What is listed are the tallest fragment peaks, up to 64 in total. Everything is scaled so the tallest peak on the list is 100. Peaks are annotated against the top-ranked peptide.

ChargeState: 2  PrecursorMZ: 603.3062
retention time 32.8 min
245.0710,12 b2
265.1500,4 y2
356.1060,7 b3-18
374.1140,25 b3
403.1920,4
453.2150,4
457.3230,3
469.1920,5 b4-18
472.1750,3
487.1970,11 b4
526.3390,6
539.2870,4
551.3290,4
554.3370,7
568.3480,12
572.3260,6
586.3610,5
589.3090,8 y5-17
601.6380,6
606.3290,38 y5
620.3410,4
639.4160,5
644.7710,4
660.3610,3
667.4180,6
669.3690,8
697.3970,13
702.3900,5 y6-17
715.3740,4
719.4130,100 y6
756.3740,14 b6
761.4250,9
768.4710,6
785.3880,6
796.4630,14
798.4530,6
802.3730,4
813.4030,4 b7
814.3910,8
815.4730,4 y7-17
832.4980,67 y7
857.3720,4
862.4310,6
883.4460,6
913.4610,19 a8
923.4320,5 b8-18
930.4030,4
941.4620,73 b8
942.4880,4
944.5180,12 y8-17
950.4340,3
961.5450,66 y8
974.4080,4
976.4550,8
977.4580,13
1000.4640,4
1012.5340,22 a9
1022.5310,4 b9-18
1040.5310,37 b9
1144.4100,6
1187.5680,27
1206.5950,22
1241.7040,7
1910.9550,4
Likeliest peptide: DEEIIRGQVF - 0.99
Formula: C53H84N14O18
Precursor mass error: -9.1 ppm
Intensity explained: 65%
Protein: Serine/threonine-protein kinase pim-1 (PIM1, P11309)
Taxon: Homo sapiens

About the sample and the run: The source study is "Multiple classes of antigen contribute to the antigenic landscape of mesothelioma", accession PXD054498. This sample is of Homo sapiens origin. Experimental condition: material: pleural effusion cells; clinical group: epithelioid malignant pleural mesothelioma; extract: HLA class I peptides (W6/32 immunoprecipitation). Digestion enzyme: none used. Data were collected on Bruker Daltonics timsTOF series.